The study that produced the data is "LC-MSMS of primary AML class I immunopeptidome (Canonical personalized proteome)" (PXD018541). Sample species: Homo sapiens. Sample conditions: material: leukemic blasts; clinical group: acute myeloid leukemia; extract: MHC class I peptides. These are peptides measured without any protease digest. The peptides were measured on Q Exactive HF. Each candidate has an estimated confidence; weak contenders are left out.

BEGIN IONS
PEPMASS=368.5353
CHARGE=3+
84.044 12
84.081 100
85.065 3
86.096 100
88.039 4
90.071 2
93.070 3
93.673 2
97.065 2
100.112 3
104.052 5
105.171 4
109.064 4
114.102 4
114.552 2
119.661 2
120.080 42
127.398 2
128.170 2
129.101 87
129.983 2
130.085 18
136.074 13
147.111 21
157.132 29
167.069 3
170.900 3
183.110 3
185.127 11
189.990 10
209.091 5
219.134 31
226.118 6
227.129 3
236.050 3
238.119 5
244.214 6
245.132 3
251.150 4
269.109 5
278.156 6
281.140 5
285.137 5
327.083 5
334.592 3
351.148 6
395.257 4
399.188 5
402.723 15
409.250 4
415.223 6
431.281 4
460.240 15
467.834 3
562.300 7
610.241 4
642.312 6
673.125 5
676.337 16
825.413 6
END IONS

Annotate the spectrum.
y1 147.11, y2 278.16, y3 415.22, y4 562.30, y5 676.34, y6^2 402.72, y7^2 460.24, b2 185.13, y1-NH3 130.09, a2 157.13, internal HM 269.11, internal FH 285.14, internal NFH 399.19, immonium K-NH3 84.08, immonium L/I 86.10, immonium D 88.04, immonium M 104.05, immonium F 120.08

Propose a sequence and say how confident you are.
ALDKNFHMK
Chance of being right: 99%

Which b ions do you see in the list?
b2.

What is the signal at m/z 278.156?
It is y2 at m/z 278.156: the last 2 residues (MK), charge 1+.